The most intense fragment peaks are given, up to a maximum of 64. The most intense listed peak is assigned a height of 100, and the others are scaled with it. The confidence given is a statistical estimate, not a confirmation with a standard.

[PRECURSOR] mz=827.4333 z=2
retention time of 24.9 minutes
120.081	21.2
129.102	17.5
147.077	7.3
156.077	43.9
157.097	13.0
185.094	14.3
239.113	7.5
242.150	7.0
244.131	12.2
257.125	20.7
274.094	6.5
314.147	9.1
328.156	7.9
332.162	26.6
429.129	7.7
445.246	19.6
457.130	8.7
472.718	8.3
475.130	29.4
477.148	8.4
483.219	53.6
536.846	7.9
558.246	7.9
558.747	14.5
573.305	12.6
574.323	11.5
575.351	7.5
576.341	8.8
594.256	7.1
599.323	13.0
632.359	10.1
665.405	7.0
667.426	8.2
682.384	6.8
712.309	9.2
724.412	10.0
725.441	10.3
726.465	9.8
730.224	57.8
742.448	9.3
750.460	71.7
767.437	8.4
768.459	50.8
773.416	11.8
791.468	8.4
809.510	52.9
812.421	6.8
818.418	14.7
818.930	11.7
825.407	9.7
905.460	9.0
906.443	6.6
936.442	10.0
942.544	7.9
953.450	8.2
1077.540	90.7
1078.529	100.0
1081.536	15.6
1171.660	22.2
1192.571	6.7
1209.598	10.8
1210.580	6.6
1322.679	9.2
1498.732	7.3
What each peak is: 156.077 y1 +H; 257.125 y2 +T; 483.219 y4 +PE; 712.309 y6 +TQ; 825.407 y7 +L; 953.450 y8 +Q; 1081.536 y9 +K; 1209.598 y10 +Q; 1322.679 y11 +L; 185.094 b2 +SP; 332.162 b3 +F; 445.246 b4 +L; 573.305 b5 +Q; 942.544 b8 +KQL; 1171.660 b10 +TQ; 1498.732 b13 +PET; 239.113 y2-18; 594.256 y5-17; 936.442 y8-17; 1192.571 y10-17; 314.147 b3-18; 812.421 b7-17; 157.097 a2; 818.418 prec-18^2; 818.930 prec-17^2; 328.156 int. PET; 120.081 imm(F)
Hits:
  SPFLQKQLTQPETH, 0.99
PTMs: none; Error: -0.1 ppm; Matched intensity: 36%; Bond coverage: 10 of 13; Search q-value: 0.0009; Protein: Drebrin-like protein (DBNL, Q9UJU6); Protein positions: 283-296; Organism: Homo sapiens; Observed mass: 1652.852 Da

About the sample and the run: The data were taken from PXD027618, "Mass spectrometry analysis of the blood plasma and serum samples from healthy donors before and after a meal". Source organism: Homo sapiens. Enzyme: none (no digestion step). Data acquired on Q Exactive HF.